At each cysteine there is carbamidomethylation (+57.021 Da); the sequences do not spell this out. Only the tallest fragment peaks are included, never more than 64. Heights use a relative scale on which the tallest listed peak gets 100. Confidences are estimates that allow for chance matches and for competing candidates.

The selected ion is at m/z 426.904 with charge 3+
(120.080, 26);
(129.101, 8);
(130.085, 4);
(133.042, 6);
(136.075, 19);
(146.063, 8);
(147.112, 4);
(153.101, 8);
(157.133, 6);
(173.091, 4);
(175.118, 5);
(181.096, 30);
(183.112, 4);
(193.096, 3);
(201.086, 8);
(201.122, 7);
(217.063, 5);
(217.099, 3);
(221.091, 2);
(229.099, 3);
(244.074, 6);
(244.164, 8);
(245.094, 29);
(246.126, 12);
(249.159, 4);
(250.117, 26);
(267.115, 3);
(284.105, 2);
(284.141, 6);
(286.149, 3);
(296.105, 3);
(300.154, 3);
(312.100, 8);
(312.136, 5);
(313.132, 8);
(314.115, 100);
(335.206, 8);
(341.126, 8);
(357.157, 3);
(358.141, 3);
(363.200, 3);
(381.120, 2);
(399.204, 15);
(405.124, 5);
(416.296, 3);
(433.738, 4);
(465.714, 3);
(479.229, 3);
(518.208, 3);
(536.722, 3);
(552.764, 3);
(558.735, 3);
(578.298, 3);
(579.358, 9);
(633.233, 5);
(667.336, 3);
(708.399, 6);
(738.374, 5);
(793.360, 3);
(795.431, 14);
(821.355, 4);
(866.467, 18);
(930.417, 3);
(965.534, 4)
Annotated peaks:
ion	m/z
imm(Y)	136.075
y7	866.467
y6	795.431
y4	579.358
y1-H2O	129.101
a2	157.133
y5	708.399
y8	965.534
y7^2+	433.738
y1	147.112
y1-NH3	130.085
y3	416.296
Possible identities:
- LAEVASEYLRK	99%
Mods: none
Elemental formula: C57H95N15O18
Calculated mass: 1277.6980 Da
Intensity explained: 18%
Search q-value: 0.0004
Measured neutral mass: 1277.690 Da
Stretches of unproven order: L1-E3, L9-R10

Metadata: Digestion of the proteins employed trypsin. These are HCD spectra acquired on Orbitrap Fusion Lumos.